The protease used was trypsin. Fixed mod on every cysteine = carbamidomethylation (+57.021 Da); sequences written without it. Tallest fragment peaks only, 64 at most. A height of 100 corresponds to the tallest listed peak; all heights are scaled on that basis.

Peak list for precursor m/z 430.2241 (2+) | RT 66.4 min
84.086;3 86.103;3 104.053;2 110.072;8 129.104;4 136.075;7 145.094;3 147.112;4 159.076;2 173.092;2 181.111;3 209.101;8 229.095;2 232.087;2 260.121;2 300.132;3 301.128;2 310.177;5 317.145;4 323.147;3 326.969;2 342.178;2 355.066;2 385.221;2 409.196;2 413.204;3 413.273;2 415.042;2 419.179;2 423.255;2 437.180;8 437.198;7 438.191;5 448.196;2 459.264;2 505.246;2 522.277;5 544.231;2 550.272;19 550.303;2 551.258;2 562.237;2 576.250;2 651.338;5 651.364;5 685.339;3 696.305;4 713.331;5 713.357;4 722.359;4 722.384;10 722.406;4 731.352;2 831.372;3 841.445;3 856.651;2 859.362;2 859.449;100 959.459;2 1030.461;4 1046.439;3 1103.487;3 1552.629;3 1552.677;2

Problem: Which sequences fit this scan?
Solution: HANNLYK [99%]

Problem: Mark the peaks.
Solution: 110.072 = Imm-H, 129.104 = y1-H2O, 136.075 = Imm-Y, 147.112 = y1, 181.111 = a2, 209.101 = b2, 310.177 = y2, 323.147 = b3, 342.178 = NNL internal, 419.179 = b4-H2O, 423.255 = y3, 522.277 = a5, 550.272 = b5, 651.338 = y5, 685.339 = a6, 696.305 = b6-NH3, 713.331 = b6, 722.384 = y6